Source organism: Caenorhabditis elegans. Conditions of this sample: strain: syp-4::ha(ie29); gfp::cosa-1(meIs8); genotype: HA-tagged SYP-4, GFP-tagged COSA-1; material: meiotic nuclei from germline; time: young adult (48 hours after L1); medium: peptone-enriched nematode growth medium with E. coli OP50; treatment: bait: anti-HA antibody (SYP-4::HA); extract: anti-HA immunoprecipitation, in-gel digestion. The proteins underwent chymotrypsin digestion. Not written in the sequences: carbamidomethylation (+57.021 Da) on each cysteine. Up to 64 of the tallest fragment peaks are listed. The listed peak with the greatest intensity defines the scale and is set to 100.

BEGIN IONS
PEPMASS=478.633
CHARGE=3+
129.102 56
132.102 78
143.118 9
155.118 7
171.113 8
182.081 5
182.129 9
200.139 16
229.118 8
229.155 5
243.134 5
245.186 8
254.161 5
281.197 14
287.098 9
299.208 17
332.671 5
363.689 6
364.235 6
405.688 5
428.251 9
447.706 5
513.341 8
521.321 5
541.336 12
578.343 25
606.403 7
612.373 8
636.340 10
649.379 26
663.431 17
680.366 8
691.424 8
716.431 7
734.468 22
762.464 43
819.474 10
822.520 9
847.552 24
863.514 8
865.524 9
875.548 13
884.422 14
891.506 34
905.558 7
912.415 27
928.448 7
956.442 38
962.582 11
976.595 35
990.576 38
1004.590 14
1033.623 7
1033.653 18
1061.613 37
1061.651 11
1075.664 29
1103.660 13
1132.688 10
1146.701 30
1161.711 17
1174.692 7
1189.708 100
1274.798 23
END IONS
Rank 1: KAVEIAPRPVAGLL (confident, 99%)
Elemental formula: C66H116N18O17
Matched intensity: 36%
Bond coverage: 11 of 13
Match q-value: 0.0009
Protein match: Large ribosomal subunit protein eL13 (rpl-13, P91128)
Observed mass: 1432.877 Da
Order not shown by the fragments: K1-A2, P7-R8
Marked peaks:
132.102,y1
245.186,y2
822.520,y8
200.139,b2
299.208,b3
428.251,b4
541.336,b5
612.373,b6
865.524,b8
962.582,b9
1061.651,b10
1132.688,b11
1189.708,b12
182.129,b2-H2O
281.197,b3-H2O
513.341,a5
1033.653,a10
1161.711,a12
521.321,internal PRPVA
578.343,internal PRPVAG